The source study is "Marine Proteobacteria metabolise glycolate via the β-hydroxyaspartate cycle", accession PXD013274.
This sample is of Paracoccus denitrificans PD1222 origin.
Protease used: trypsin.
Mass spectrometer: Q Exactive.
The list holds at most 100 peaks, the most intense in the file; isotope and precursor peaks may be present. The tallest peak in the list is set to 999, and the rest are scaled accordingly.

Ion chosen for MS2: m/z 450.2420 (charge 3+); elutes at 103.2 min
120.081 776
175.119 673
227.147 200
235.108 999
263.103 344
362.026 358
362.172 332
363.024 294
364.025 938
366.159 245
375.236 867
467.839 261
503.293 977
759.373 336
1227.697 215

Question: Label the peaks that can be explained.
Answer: {"175.119": "y1 +R", "375.236": "y3 +SL", "503.293": "y4 +Q", "263.103": "b2 +DF", "362.172": "b3 +V", "235.108": "a2", "120.081": "Imm-F"}

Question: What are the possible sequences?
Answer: DFVLEEIQSLR
Conf.: 0.99

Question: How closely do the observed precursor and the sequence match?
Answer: A theoretical m/z of 450.2418 puts the error at +0.5 ppm.